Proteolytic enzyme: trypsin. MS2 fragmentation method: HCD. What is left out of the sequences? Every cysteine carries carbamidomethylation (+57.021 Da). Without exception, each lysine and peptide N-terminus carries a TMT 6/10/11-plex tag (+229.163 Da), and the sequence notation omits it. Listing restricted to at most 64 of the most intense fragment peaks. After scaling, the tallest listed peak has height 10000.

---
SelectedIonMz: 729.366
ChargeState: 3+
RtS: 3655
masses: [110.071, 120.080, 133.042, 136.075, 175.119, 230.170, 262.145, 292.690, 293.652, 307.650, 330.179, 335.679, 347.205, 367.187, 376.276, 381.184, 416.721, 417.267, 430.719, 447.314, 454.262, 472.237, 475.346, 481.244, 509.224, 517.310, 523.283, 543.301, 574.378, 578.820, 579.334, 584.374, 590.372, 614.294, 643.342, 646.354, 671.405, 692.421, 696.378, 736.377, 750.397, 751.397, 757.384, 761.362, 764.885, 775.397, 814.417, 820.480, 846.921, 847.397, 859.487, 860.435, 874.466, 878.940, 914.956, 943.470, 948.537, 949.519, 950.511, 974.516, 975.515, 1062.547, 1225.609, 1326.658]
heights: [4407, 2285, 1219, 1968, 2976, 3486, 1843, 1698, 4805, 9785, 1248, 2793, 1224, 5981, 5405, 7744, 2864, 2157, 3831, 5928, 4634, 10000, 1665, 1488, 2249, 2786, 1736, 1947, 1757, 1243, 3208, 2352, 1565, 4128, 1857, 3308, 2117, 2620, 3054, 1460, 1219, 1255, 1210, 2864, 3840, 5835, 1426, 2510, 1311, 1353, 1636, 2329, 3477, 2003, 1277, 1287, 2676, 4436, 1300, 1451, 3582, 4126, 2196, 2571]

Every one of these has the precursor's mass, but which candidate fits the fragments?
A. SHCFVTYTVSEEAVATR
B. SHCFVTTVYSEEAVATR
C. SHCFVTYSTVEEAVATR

Which one? C, SHCFVTYSTVEEAVATR. b and y ions that find a matching peak: 16 for A, 15 for B and 18 for C.

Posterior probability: 0.99
Fragment matches: y1 (175.119), y3 (347.205), y5 (517.310), y6 (646.354), y7 (775.397), y8 (874.466), y9 (975.515), y10 (1062.547), y11 (1225.609), y12 (1326.658), b2 (454.262), b3 (614.294), b3^2+ (307.650), b4 (761.362), b4^2+ (381.184), b5 (860.435), b5^2+ (430.719), b6^2+ (481.244), y3-NH3 (330.179), y7-H2O (757.384), b6-H2O (943.470), b6-H2O^2+ (472.237), Imm-H (110.071), Imm-F (120.080), Imm-C(cam) (133.042), Imm-Y (136.075), cleaved tag (230.170)